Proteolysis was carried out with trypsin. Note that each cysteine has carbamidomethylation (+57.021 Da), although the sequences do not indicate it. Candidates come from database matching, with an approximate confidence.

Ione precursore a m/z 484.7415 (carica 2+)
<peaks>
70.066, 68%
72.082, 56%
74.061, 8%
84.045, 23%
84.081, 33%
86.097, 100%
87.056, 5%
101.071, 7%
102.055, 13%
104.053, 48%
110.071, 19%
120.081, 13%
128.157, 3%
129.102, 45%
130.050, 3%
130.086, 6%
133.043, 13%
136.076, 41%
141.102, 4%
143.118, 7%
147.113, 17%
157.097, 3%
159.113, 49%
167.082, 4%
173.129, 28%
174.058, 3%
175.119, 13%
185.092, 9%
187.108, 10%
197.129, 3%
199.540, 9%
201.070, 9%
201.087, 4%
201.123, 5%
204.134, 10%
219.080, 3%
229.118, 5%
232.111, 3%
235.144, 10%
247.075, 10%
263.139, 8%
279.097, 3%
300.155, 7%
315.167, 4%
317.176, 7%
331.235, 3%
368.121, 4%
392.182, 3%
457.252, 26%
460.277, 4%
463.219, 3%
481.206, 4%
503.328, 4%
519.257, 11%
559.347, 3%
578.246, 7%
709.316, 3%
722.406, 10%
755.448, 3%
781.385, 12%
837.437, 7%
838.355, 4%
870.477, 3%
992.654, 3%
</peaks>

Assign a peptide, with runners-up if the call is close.
1) MDYVEAIK, 99%

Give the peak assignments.
immonium L/I 86.097
immonium V 72.082
immonium M 104.053
y1-H2O+ 129.102
immonium Y 136.076
immonium K-NH3 84.081
immonium E-H2O 84.045
y1+ 147.113
immonium E 102.055
y6+ 722.406
b2+ 247.075
y7+ 837.437
internal VEA 300.155
y1-NH3+ 130.086
y4+ 460.277
internal YVEA 463.219
y3+ 331.235
a2+ 219.080
y5+ 559.347
internal YVE 392.182

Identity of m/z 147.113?
Peak at m/z 147.113, assigned y1+: the last residue (K), charge 1+.

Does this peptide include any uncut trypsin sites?
It has none.

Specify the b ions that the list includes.
b2.